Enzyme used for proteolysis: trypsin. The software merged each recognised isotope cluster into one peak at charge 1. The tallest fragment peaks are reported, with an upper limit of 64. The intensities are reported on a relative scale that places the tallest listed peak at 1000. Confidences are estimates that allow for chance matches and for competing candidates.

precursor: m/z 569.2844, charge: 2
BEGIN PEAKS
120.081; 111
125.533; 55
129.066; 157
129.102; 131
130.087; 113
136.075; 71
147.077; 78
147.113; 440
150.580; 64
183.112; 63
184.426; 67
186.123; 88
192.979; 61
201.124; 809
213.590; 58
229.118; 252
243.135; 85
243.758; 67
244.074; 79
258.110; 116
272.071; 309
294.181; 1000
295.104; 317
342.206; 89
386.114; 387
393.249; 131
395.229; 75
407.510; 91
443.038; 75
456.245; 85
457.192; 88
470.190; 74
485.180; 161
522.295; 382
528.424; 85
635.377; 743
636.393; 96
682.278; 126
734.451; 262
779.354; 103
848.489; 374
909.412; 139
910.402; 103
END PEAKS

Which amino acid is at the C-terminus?
That is lysine (K).

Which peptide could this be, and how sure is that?
EC[+57.0215]NVLEVFK
Match confidence: 99%

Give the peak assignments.
y1 = 147.113, y2 = 294.181, y3 = 393.249, y4 = 522.295, y5 = 635.377, y6 = 734.451, y7 = 848.489, y1-H2O = 129.102, y1-NH3 = 130.087, b2-H2O = 272.071, b3-H2O = 386.114, b4-H2O = 485.180, internal-EV-CO = 201.124, internal-EV = 229.118, internal-LE = 243.135, internal-NVLE = 456.245, imm(F) = 120.081

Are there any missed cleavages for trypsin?
Missed sites: 0.